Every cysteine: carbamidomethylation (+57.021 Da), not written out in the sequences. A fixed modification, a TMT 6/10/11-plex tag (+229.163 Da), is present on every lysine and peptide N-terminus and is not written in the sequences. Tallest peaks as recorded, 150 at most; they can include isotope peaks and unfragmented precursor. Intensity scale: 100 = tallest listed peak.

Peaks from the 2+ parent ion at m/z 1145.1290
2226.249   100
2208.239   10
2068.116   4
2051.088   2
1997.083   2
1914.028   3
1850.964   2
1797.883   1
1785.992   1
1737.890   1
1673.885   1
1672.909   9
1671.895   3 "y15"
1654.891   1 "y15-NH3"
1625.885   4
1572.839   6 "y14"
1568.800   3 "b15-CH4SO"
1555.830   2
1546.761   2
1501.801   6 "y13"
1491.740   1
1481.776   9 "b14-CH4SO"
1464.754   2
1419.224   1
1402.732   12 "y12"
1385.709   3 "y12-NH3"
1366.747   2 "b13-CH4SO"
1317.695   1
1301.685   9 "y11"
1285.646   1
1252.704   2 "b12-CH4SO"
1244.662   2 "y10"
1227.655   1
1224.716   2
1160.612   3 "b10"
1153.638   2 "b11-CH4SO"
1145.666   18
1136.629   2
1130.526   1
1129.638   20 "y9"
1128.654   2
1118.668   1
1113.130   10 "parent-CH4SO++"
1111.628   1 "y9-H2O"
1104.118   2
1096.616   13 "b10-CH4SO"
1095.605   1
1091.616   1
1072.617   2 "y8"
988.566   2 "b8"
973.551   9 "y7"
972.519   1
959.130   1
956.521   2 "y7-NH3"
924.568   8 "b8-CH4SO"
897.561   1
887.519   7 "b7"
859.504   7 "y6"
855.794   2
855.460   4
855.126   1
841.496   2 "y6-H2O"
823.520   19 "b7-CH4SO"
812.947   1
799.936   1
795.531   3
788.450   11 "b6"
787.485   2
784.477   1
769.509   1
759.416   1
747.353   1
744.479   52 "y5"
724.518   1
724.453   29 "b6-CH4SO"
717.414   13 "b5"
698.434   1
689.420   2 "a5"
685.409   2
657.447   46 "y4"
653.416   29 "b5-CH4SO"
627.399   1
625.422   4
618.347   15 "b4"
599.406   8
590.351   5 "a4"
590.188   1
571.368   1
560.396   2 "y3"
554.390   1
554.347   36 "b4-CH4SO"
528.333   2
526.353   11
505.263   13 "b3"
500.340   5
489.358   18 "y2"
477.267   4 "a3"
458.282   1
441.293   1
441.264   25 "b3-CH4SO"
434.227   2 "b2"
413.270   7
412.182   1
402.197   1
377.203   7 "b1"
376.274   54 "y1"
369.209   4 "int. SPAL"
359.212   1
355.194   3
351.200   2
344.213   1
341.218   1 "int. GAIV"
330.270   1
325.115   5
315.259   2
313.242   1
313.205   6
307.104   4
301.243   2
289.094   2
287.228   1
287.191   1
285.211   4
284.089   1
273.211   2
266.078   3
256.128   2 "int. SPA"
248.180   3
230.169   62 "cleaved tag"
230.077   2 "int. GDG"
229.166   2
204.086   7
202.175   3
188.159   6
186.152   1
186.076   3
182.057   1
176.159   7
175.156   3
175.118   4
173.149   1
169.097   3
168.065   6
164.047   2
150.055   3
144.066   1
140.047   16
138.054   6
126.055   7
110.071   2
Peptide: M[+15.9949]GAIVAVTGDGVNDSPALK
ID confidence: 99%
Elemental formula: C93[13C]8H171N23[15N]2O32S
Calculated mass: 2288.2452 Da
Mass error: -0.8 ppm
Cleavages seen: 18 of 18
Protein match: Sodium/potassium-transporting ATPase subunit alpha (NEMVEDRAFT_v1g186331, A7S6M1)
Stretches of unproven order: none

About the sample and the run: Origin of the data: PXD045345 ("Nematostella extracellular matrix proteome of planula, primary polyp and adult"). This sample is of Nematostella vectensis origin. Recorded for this sample: material: decellularized mesoglea (extracellular matrix). Protease used: trypsin. Data acquired on Q Exactive.